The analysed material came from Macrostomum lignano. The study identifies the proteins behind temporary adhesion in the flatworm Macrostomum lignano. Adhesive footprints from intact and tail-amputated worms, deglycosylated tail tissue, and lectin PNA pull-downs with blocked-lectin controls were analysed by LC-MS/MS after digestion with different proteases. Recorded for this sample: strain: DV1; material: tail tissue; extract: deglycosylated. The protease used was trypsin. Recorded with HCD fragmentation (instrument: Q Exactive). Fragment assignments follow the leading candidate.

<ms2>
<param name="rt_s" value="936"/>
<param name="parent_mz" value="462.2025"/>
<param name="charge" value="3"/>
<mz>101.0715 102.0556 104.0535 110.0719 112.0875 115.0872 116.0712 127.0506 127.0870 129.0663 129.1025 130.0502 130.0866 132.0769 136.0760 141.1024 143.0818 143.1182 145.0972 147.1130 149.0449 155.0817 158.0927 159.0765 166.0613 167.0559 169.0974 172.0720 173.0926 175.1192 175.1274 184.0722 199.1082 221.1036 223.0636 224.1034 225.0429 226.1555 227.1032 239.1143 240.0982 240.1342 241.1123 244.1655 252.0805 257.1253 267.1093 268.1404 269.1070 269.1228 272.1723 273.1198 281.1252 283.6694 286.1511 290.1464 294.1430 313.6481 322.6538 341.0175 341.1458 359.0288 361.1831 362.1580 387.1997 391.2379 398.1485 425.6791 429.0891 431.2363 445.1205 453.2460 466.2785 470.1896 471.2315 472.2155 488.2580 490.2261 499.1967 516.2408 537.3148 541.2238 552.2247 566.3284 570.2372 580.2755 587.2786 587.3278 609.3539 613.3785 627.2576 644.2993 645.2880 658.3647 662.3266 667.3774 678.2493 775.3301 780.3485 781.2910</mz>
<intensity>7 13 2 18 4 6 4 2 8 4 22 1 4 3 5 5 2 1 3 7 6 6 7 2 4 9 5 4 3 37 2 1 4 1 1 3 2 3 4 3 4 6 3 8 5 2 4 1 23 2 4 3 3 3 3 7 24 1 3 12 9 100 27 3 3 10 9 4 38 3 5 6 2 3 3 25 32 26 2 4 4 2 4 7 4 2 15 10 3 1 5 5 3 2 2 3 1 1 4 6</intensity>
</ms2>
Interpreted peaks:
mz,ion
175.12,y1
290.15,y2
361.18,y3
490.23,y4
587.28,y5
294.14,y5^2+
644.30,y6
322.65,y6^2+
269.11,b2
398.15,b3
499.20,b4
570.24,b5
627.26,b6
158.09,y1-NH3
273.12,y2-NH3
472.22,y4-H2O
313.65,y6-H2O^2+
552.22,b5-H2O
781.29,b8-NH3
241.11,a2
269.12,internal NGP
102.06,E immonium
104.05,M immonium
110.07,H immonium
112.09,R-NH3 immonium
Candidate: MHETAGNGPEADR
Certainty: 0.99
Close rivals: -
Calculated mass: 1383.5837 Da; Mass error: +1.4 ppm; Matched intensity: 37%; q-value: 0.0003; Order taken from the database: M1-H2
Apparently also in the isolation window: EKPAGDEAVGQQR/3 at m/z 462.23, with y3 431.24, y4 488.26, y5 587.33, y6 658.36